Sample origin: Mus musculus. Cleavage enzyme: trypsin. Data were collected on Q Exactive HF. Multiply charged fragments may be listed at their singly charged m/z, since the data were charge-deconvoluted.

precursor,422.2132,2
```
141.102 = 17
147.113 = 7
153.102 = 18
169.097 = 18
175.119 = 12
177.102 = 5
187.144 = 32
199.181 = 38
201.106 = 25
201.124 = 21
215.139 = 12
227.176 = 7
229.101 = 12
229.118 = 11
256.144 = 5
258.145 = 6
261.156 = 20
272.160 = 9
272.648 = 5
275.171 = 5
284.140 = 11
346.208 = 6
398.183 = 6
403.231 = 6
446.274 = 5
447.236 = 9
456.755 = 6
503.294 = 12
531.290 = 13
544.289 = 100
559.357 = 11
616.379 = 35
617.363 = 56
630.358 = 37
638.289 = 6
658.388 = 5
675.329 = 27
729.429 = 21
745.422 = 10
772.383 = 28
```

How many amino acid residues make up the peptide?
Residues: 7.

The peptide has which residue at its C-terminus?
It is lysine (K).

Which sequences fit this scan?
APMPWNK, 99%

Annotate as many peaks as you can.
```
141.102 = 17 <a2>
147.113 = 7 <y1>
153.102 = 18 <?>
169.097 = 18 <b2>
175.119 = 12 <?>
177.102 = 5 <?>
187.144 = 32 <?>
199.181 = 38 <?>
201.106 = 25 <?>
201.124 = 21 <?>
215.139 = 12 <?>
227.176 = 7 <?>
229.101 = 12 <?>
229.118 = 11 <?>
256.144 = 5 <?>
258.145 = 6 <?>
261.156 = 20 <y2>
272.160 = 9 <?>
272.648 = 5 <y4^2>
275.171 = 5 <?>
284.140 = 11 <?>
346.208 = 6 <?>
398.183 = 6 <internal-PWN>
403.231 = 6 <?>
446.274 = 5 <?>
447.236 = 9 <y3>
456.755 = 6 <?>
503.294 = 12 <?>
531.290 = 13 <?>
544.289 = 100 <y4>
559.357 = 11 <?>
616.379 = 35 <?>
617.363 = 56 <?>
630.358 = 37 <?>
638.289 = 6 <?>
658.388 = 5 <?>
675.329 = 27 <y5>
729.429 = 21 <?>
745.422 = 10 <?>
772.383 = 28 <y6>
```

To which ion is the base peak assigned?
Ion y4 is the peak at m/z 544.289: the last 4 residues (PWNK), charge 1+.

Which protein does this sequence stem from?
RNA cytosine C(5)-methyltransferase NSUN2 (Nsun2, Q1HFZ0), residues 431 to 437.

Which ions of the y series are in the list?
y1, y2, y3, y4, y5 and y6.